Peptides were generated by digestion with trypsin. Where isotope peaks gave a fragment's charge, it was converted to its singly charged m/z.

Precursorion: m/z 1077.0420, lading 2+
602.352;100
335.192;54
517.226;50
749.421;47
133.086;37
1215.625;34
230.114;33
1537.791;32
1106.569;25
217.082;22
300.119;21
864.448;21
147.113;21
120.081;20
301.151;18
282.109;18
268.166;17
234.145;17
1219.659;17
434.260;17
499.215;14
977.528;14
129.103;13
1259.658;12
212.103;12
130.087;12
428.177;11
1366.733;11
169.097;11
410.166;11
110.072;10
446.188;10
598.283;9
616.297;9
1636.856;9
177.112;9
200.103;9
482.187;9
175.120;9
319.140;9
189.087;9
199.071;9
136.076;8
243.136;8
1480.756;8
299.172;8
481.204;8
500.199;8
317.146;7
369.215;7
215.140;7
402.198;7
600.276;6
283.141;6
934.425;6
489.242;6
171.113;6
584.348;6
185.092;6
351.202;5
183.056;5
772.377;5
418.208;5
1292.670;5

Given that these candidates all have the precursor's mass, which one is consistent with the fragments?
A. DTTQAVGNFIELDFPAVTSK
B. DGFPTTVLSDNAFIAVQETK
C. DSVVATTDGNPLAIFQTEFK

Answer: A, DTTQAVGNFIELDFPAVTSK.

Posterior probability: 0.99
Ions assigned:
ion	m/z
F immonium	120.081
y1-H2O	129.103
y1-NH3	130.087
y1	147.113
internal PA	169.097
internal AV	171.113
a2	189.087
b2-H2O	199.071
internal QA	200.103
internal TQ-H2O	212.103
internal IE-CO	215.140
b2	217.082
internal TQ	230.114
y2	234.145
internal IE	243.136
internal PAV	268.166
internal TQA-H2O	283.141
internal QAV	299.172
b3-H2O	300.119
internal TQA	301.151
internal GNF	319.140
y3	335.192
internal PAVT	369.215
internal TTQA	402.198
internal VGNF	418.208
b4-H2O	428.177
y4	434.260
b4	446.188
b5-H2O	499.215
b5-NH3	500.199
b5	517.226
b6-H2O	598.283
y6	602.352
b6	616.297
y7	749.421
y8	864.448
b9	934.425
y9	977.528
y10	1106.569
y11	1219.659
y12	1366.733
y13	1480.756
y14	1537.791
y15	1636.856